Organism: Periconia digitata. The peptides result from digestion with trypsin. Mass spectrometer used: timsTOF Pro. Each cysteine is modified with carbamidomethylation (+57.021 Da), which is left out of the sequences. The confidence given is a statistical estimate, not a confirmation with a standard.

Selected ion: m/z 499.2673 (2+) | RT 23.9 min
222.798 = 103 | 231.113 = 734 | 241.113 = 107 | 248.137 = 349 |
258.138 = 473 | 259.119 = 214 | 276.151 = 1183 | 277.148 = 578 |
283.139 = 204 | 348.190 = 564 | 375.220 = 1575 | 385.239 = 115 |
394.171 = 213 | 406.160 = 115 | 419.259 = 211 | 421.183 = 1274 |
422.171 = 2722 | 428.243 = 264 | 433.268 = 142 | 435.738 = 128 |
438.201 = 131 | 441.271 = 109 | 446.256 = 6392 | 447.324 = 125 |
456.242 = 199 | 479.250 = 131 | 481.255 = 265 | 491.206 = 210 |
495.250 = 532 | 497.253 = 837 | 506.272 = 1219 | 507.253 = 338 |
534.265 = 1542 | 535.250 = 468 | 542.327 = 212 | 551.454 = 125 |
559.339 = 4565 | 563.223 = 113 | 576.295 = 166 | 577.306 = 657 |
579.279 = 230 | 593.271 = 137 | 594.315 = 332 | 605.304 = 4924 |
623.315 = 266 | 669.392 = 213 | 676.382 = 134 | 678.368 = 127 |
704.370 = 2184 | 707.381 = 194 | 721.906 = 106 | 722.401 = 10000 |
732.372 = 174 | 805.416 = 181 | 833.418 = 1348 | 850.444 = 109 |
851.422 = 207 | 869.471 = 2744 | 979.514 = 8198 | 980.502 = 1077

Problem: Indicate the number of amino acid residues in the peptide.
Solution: Residue count: 8.

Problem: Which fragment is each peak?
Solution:
a(2) 248.137
y(2)-H2O 258.138
y(2) 276.151
internal YIA 348.190
y(3) 375.220
b(3)-H2O 421.183
b(3)-NH3 422.171
y(4)-H2O 428.243
y(4) 446.256
b(4)-H2O 534.265
b(4)-NH3 535.250
y(5) 559.339
b(5)-H2O 605.304
b(5) 623.315
b(6)-H2O 704.370
y(6) 722.401
b(7)-H2O 833.418
b(7) 851.422
y(7) 869.471

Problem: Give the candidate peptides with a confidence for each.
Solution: QFYIAVEK (very strong)

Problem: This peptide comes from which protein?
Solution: ATP-dependent RNA helicase eIF4A (PDIGIT_LOCUS2227, A0A9W4XL88), residues 238 to 245.

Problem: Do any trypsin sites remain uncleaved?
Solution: No missed sites.

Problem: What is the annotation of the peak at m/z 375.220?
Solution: Ion y(3) is the peak at m/z 375.220: the last 3 residues (VEK), charge 1+.